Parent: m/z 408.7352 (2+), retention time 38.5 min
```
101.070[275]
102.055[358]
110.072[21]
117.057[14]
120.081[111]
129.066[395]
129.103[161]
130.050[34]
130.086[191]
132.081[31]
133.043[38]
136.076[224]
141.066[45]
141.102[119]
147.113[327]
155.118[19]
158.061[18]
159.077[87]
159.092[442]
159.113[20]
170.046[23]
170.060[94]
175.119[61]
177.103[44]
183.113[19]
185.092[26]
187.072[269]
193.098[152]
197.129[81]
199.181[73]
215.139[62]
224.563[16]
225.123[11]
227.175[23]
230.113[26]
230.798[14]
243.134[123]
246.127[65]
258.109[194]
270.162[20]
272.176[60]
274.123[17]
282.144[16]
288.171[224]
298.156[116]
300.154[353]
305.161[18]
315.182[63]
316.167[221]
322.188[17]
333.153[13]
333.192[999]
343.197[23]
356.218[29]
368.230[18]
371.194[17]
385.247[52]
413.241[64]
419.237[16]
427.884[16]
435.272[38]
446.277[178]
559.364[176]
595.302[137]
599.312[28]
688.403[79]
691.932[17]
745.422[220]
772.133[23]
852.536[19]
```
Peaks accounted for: a2 (101.070); E immonium (102.055); b2 (129.066); y1-H2O (129.103); y1-NH3 (130.086); y1 (147.113); int GE-CO (159.077); W immonium (159.092); int GE (187.072); int LI-CO (199.181); int EL-CO (215.139); int EL-H2O (225.123); int LI (227.175); a3 (230.113); int EL (243.134); b3 (258.109); int GEL-H2O (282.144); int GEL (300.154); y2-H2O (315.182); y2-NH3 (316.167); y2 (333.192); a4 (343.197); int ELI (356.218); b4 (371.194); int GELI (413.241); y3 (446.277); y4 (559.364); y5 (688.403); y6 (745.422)
Likeliest peptide: AGELIWK
P(correct): 99%
Modifications: none
Molecular formula: C39H61N9O10
Precursor error: +2.1 ppm
Order not shown by the fragments: none

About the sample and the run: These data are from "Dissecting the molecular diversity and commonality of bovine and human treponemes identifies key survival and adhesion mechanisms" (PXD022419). Recorded for this sample: organism: Treponema pedis; material: cell pellet. Proteolysis: trypsin. The instrument was Q Exactive.